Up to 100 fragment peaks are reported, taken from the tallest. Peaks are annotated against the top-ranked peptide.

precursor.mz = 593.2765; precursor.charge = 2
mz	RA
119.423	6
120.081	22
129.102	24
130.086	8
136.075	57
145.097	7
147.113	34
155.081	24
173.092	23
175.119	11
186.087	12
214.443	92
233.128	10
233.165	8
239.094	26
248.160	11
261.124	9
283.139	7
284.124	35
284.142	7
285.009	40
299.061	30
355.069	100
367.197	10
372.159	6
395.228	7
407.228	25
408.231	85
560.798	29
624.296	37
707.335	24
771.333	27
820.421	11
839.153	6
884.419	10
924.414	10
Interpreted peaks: 120.081 immonium F, 129.102 y1-H2O, 130.086 y1-NH3, 145.097 a2, 147.113 y1, 155.081 b2-H2O, 173.092 b2, 248.160 y2, 284.124 b3-H2O, 284.142 y5²⁺, 395.228 y3, 624.296 y6, 707.335 y7-CH4SO, 771.333 y7, 820.421 y8-CH4SO, 884.419 y8
Proposed sequence: ATEIM(ox)GGDFTK
Confidence: 0.99
Modified residues: oxidation on M5
Formula: C50H80N12O19S
Calculated monoisotopic mass: 1184.5383 Da
Precursor mass error: +0.1 ppm
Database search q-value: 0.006
Observed mass: 1184.538 Da
Order taken from the database: A1-T2, G7-D8

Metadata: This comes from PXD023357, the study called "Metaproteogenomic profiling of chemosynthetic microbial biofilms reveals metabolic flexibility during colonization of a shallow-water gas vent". Proteins extracted in Laemmli buffer with DTT, sonication, 95 °C, then urea; SDS-PAGE in-gel tryptic digest; label-free nanoLC-MS/MS on C18 with Q Exactive HF, data-dependent top-20 HCD; X!Tandem search against metagenomes. The sample: organism: microbial mat metagenome (Epsilon- and Gammaproteobacteria); material: filamentous microbial biofilm; setting: shallow-water marine gas vent, about 3 m depth; extract: total protein, Laemmli buffer and urea, in-gel trypsin digest; method: label-free nanoLC-MS/MS, C18, Q Exactive HF, data-dependent acquisition. Digestion: trypsin.